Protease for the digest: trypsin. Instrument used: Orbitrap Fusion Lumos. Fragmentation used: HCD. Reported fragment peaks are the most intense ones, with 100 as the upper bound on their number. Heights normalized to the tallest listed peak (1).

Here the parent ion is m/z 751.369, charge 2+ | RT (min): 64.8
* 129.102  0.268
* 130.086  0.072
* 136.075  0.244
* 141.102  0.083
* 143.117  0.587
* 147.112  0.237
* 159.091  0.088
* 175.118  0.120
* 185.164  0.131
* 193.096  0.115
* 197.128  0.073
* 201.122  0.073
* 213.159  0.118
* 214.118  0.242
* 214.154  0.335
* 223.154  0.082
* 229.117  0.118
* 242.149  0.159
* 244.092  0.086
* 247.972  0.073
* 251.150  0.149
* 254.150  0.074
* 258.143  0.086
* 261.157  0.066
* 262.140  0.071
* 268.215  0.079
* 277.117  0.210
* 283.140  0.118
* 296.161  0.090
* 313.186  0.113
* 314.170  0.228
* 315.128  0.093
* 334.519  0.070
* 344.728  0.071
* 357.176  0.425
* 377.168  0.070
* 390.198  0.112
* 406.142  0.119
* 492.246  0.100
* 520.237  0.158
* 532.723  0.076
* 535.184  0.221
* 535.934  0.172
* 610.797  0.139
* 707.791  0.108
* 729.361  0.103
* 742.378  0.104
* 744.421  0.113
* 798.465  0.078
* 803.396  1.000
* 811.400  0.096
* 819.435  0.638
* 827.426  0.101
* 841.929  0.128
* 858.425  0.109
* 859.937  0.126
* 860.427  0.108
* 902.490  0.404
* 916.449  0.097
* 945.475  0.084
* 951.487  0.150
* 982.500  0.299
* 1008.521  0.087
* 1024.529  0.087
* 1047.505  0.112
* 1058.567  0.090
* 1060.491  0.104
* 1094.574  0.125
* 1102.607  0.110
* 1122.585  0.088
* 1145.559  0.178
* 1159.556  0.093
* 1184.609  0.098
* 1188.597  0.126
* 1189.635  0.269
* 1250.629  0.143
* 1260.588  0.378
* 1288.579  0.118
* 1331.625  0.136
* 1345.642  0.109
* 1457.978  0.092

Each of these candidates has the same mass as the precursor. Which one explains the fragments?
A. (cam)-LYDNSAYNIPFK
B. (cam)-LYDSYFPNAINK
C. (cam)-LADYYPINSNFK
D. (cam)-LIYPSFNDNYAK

Chosen: C ((cam)-LADYYPINSNFK). Ion matches (b and y): 2 for A, 3 for B, 9 for C and 2 for D.

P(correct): 85%
Peaks accounted for: 129.102 y1-H2O; 130.086 y1-NH3; 136.075 imm. Y; 143.117 a1; 147.112 y1; 214.154 a2; 242.149 b2; 357.176 b3; 492.246 a4; 520.237 b4; 819.435 y7; 982.500 y8; 1145.559 y9; 1260.588 y10; 1331.625 y11